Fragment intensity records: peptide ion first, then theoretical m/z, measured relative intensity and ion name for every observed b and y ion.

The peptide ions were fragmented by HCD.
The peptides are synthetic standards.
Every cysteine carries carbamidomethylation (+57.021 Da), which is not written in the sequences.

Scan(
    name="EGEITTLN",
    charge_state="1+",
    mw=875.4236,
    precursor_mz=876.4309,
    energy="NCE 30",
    mz=np.array([744.377, 631.293, 530.246, 448.240, 429.198, 316.114, 246.145, 187.071, 133.061]),
    I=np.array([7.0, 18.0, 18.0, 17.0, 38.0, 100.0, 41.0, 18.0, 8.0]),
    assignment=["b7", "b6", "b5", "y4", "b4", "b3", "y2", "b2", "y1"]
)

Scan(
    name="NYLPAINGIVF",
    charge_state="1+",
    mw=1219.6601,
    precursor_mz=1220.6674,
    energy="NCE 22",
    mz=np.array([1106.625, 1055.588, 956.520, 943.561, 843.436, 830.477, 786.414, 672.372, 662.387, 559.287, 549.303, 391.198, 278.114]),
    I=np.array([2.0, 53.0, 65.0, 20.0, 13.0, 100.0, 13.0, 31.0, 5.0, 8.0, 5.0, 10.0, 2.0]),
    assignment=["y10", "b10", "b9", "y9", "b8", "y8", "b7", "b6", "y6", "b5", "y5", "b3", "b2"]
)

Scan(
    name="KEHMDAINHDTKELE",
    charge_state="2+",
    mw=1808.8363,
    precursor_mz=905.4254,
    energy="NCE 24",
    mz=np.array([1415.647, 1191.521, 1169.580, 1098.543, 985.458, 939.435, 841.378, 831.899, 825.392, 776.857, 775.357, 734.357, 712.308, 710.836, 646.788, 641.271, 619.330, 596.264, 518.282, 395.204]),
    I=np.array([6.0, 19.0, 16.0, 8.0, 12.0, 10.0, 22.0, 100.0, 21.0, 25.0, 53.0, 10.0, 9.0, 32.0, 11.0, 25.0, 22.0, 7.0, 12.0, 13.0]),
    assignment=["y12", "b10", "y10", "y9", "y8", "b8", "y14++", "b14++", "b7", "y13++", "b13++", "y6", "b6", "b12++", "b11++", "b5", "y5", "b10++", "y4", "b3"]
)

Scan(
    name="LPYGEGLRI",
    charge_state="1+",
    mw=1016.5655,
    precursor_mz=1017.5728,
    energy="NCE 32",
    mz=np.array([904.489, 886.478, 807.436, 730.377, 644.373, 617.293, 560.271, 458.309, 431.229, 211.144]),
    I=np.array([100.0, 11.0, 4.0, 4.0, 3.0, 6.0, 5.0, 19.0, 3.0, 3.0]),
    assignment=["y8", "b8", "y7", "b7", "y6", "b6", "b5", "y4", "b4", "b2"]
)

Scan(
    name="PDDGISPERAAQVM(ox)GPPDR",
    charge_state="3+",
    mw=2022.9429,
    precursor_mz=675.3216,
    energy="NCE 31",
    mz=np.array([1237.581, 1109.522, 986.472, 963.952, 915.435, 906.439, 848.925, 820.415, 787.377, 763.873, 720.357, 668.828, 619.294, 607.309, 585.251, 555.265, 541.273, 519.746, 498.219, 484.251, 387.199, 385.135, 344.658, 328.114, 213.087, 175.119]),
    I=np.array([2.0, 2.0, 2.0, 48.0, 4.0, 48.0, 32.0, 11.0, 5.0, 100.0, 42.0, 3.0, 11.0, 5.0, 6.0, 3.0, 18.0, 2.0, 14.0, 6.0, 2.0, 30.0, 2.0, 26.0, 25.0, 16.0]),
    assignment=["b12", "b11", "y9", "y18++", "y8", "y17++", "y16++", "y15++", "y7", "y14++", "y13++", "b13++", "b12++", "y11++", "b6", "b11++", "y5", "b10++", "b5", "y4", "y3", "b4", "y6++", "b3", "b2", "y1"]
)

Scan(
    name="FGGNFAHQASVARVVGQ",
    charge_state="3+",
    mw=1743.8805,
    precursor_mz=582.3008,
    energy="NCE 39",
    mz=np.array([1222.665, 1151.628, 1014.569, 886.510, 815.473, 799.913, 799.413, 771.402, 770.903, 742.392, 731.326, 728.441, 672.334, 629.373, 611.836, 576.318, 558.336, 523.230, 402.235, 376.162, 366.167, 303.166, 262.119, 205.097, 204.098, 147.076]),
    I=np.array([16.0, 44.0, 79.0, 100.0, 60.0, 13.0, 15.0, 3.0, 6.0, 3.0, 4.0, 22.0, 5.0, 36.0, 4.0, 21.0, 13.0, 2.0, 2.0, 16.0, 2.0, 4.0, 15.0, 43.0, 17.0, 42.0]),
    assignment=["y12", "y11", "y10", "y9", "y8", "b16++", "y16++", "b15++", "y15++", "y14++", "b7", "y7", "b13++", "y6", "y12++", "y11++", "y5", "b5", "y4", "b4", "b7++", "y3", "b3", "b2", "y2", "y1"]
)